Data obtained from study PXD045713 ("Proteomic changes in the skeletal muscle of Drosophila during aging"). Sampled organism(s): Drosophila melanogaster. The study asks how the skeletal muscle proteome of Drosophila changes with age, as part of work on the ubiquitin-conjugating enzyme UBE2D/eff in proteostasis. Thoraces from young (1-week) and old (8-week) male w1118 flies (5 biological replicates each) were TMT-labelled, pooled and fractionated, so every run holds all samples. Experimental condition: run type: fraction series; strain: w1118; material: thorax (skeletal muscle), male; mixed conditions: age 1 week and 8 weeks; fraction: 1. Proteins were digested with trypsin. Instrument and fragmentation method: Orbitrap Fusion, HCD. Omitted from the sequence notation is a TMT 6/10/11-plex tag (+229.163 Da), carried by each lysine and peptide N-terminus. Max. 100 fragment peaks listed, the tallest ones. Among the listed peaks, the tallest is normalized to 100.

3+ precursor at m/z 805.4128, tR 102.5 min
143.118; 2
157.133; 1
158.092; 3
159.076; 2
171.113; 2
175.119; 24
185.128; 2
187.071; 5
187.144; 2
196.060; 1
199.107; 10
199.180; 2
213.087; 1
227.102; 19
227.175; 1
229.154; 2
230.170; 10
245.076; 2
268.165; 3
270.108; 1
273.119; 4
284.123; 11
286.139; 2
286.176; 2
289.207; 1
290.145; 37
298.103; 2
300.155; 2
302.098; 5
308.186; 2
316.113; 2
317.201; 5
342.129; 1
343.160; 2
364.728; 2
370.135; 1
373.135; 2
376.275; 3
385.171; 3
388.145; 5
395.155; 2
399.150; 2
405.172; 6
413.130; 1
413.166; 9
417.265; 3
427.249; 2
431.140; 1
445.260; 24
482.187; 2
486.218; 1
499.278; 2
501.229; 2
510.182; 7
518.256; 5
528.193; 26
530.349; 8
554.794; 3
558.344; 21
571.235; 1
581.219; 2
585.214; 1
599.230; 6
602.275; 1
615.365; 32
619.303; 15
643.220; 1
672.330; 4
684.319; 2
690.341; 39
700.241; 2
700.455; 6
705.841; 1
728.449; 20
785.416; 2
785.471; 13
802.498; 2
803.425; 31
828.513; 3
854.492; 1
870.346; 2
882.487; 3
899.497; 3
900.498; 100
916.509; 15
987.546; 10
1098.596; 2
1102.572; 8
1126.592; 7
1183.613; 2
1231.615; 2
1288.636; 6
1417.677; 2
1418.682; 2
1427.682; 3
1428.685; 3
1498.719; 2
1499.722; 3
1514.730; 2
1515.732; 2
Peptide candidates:
1) SQIGLGDPEGEDALIATIDDR - 99%
Molecular formula: C99[13C]4H169N26[15N]O39 | Mass error: -0.4 ppm | Intensity explained: 92% | Bonds covered: 20 of 20 | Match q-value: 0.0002 | Observed mass: 2413.217 Da
Annotation:
143.12: int(IG-28)
157.13: int(AL-28)
158.09: y1-17
159.08: int(EG-28)
171.11: int(IG)
175.12: y1
185.13: int(AL)
187.07: int(EG)
199.11: int(PE-28)
199.18: int(LI-28)
213.09: int(DP)
227.10: int(PE)
227.18: int(LI)
230.17: intact tag
245.08: int(ED)
268.17: int(IAT-18)
270.11: int(GDP)
273.12: y2-17
284.12: int(PEG)
286.14: int(LGD)
286.18: int(IAT)
289.21: a1
290.15: y2
298.10: int(EGE-18)
300.16: int(DAL)
302.10: int(GED)
316.11: int(EGE)
317.20: b1
342.13: int(DPE)
343.16: int(GLGD)
373.14: int(GEDA)
388.15: y3-17
399.15: int(GDPE)
405.17: y3
413.17: int(PEGE)
417.27: a2
427.25: b2-18
431.14: int(EGED)
445.26: b2
501.23: y4-17
518.26: y4
528.19: int(PEGED)
530.35: a3
558.34: b3
599.23: int(PEGEDA)
602.28: y5-17
615.37: b4
619.30: y5
672.33: y6-18
690.34: y6
700.46: a5
728.45: b5
785.42: y7-18
785.47: b6
803.43: y7
882.49: b7-18
900.50: b7
916.51: y8
987.55: y9
1098.60: a9
1102.57: y10
1126.59: b9
1183.61: b10
1231.62: y11
1288.64: y12
1417.68: y13
1418.68: y13 isotope
1427.68: b12
1428.69: b12 isotope
1498.72: b13
1499.72: b13 isotope
1514.73: y14
1515.73: y14 isotope